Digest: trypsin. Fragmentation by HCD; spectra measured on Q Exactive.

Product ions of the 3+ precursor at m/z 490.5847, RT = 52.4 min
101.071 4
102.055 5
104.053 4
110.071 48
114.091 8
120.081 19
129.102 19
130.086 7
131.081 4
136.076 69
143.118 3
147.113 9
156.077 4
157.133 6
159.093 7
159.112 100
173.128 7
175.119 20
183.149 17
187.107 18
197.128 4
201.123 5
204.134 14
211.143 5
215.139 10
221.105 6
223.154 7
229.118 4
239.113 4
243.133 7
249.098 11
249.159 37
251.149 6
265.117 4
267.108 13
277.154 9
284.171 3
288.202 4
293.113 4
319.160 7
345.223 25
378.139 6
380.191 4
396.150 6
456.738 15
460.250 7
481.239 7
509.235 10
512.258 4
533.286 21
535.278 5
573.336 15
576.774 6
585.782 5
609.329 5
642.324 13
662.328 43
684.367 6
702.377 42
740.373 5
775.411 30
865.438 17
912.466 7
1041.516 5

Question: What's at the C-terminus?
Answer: Arginine, written R.

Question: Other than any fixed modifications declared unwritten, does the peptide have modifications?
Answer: No modifications to list.

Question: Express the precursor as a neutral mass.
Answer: Subtract 1.00728 from the m/z and multiply the result by 3: 1468.732 Da.

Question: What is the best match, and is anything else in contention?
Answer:
#1 SVLEEHIEGGMLR (0.98)

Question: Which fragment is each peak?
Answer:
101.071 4 ?
102.055 5 immonium E
104.053 4 immonium M
110.071 48 immonium H
114.091 8 ?
120.081 19 ?
129.102 19 ?
130.086 7 ?
131.081 4 ?
136.076 69 ?
143.118 3 ?
147.113 9 ?
156.077 4 ?
157.133 6 ?
159.093 7 ?
159.112 100 a2+
173.128 7 ?
175.119 20 y1+
183.149 17 ?
187.107 18 b2+
197.128 4 ?
201.123 5 ?
204.134 14 ?
211.143 5 ?
215.139 10 internal LE-CO
221.105 6 ?
223.154 7 internal HI-CO
229.118 4 ?
239.113 4 internal EH-CO
243.133 7 internal LE
249.098 11 internal EH-H2O
249.159 37 ?
251.149 6 internal HI
265.117 4 ?
267.108 13 internal EH
277.154 9 ?
284.171 3 ?
288.202 4 y2+
293.113 4 ?
319.160 7 ?
345.223 25 ?
378.139 6 internal EEH-H2O
380.191 4 internal EHI
396.150 6 internal EEH
456.738 15 y8++
460.250 7 ?
481.239 7 ?
509.235 10 internal LEEH
512.258 4 y9-H2O++
533.286 21 y5+
535.278 5 ?
573.336 15 ?
576.774 6 y10-H2O++
585.782 5 y10++
609.329 5 ?
642.324 13 y11++
662.328 43 y6+
684.367 6 ?
702.377 42 ?
740.373 5 ?
775.411 30 y7+
865.438 17 ?
912.466 7 y8+
1041.516 5 y9+

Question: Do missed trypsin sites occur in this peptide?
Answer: No.

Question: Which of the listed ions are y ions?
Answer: y1, y2, y5, y6, y7, y8, y9, y10 and y11.

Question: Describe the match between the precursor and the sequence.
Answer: The calculated m/z equals 490.5854; accordingly, the error equals -1.5 ppm.